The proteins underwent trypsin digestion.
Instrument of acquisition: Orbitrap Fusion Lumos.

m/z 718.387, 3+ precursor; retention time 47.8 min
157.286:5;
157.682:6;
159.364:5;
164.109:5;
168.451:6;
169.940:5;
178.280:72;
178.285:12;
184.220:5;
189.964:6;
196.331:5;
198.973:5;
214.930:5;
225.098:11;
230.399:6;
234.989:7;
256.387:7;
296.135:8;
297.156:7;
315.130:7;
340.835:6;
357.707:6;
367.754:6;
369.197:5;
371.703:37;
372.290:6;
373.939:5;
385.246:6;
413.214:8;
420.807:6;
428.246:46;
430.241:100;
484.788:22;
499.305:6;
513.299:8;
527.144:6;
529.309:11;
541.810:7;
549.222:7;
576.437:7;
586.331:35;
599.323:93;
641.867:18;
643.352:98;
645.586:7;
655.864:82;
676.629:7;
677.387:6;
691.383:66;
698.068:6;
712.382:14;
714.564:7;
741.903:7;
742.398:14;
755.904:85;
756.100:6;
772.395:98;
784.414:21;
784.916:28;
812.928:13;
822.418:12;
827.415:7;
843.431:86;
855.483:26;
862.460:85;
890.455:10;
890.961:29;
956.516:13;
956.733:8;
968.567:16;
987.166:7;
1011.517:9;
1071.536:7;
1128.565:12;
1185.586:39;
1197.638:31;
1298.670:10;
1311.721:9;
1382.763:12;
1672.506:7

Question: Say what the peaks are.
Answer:
225.098 → b2
296.135 → b3
315.130 → internal AEGG
371.703 → b7^2+
413.214 → y4-NH3
428.246 → b8^2+
430.241 → y4
484.788 → b9^2+
513.299 → b10^2+
529.309 → y5
541.810 → b11^2+
586.331 → y6
599.323 → b12^2+
643.352 → y7
655.864 → b13^2+
691.383 → b14^2+
712.382 → p-H2O^3+
742.398 → b7
755.904 → b15^2+
772.395 → y8
784.414 → b16^2+
784.916 → b16^2+ isotope
812.928 → b17^2+
843.431 → y9
855.483 → b8
862.460 → b18^2+
956.516 → y10
968.567 → b9
1071.536 → y11
1128.565 → y12
1185.586 → y13
1197.638 → b12
1298.670 → y14

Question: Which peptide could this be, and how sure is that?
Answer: SHAPHLVIIGGDLAEGGVPSAR
ID confidence: 99%

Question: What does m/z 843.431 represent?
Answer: What appears at m/z 843.431 is y9, namely the last 9 residues (AEGGVPSAR), charge 1+.

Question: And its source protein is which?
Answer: Uncharacterized protein YpbG (ypbG, P50733), residues 70 to 91.

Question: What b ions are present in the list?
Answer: b2, b3, b7, b8, b9, b10, b11, b12, b13, b14, b15, b16, b17 and b18.